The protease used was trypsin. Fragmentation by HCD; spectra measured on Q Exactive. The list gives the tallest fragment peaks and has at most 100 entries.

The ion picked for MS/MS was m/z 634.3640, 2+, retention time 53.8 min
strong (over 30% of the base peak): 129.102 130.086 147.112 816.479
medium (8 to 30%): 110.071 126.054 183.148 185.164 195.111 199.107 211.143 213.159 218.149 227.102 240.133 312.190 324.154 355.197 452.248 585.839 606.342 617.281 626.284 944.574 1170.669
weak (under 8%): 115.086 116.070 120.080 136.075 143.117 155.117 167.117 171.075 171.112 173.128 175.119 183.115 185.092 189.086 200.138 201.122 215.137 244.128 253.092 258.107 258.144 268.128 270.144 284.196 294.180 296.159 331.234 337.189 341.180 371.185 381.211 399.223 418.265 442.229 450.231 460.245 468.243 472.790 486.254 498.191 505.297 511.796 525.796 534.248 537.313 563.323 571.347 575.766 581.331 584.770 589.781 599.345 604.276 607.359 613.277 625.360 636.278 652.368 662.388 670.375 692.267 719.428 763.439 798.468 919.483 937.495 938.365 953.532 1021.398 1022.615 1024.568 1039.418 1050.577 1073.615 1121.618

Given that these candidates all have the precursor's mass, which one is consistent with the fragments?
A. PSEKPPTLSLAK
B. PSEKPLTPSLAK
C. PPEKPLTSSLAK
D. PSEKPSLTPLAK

Choose C, PPEKPLTSSLAK.

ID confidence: very strong, 99%
Fragment matches: 147.112 (y1), 218.149 (y2), 331.234 (y3), 418.265 (y4), 505.297 (y5), 606.342 (y6), 719.428 (y7), 816.479 (y8), 944.574 (y9), 472.790 (y9(2+)), 1073.615 (y10), 537.313 (y10(2+)), 1170.669 (y11), 585.839 (y11(2+)), 195.111 (b2), 324.154 (b3), 452.248 (b4), 662.388 (b6), 937.495 (b9), 1050.577 (b10), 525.796 (b10(2+)), 1121.618 (b11), 129.102 (y1-H2O), 130.086 (y1-NH3), 200.138 (y2-H2O), 201.122 (y2-NH3), 798.468 (y8-H2O), 919.483 (b9-H2O), 460.245 (b9-H2O(2+)), 167.117 (a2), 296.159 (a3), 625.360 (precursor-H2O(2+)), 171.075 (internal-TS-H2O), 183.148 (internal-PL-CO), 189.086 (internal-TS), 199.107 (internal-PE-CO), 211.143 (internal-PL), 215.137 (internal-LT), 227.102 (internal-PE), 240.133 (internal-EK-H2O), 258.144 (internal-EK), 294.180 (internal-PLT-H2O), 312.190 (internal-PLT), 337.189 (internal-PEK-H2O), 355.197 (internal-PEK), 399.223 (internal-PLTS), 486.254 (internal-PLTSS)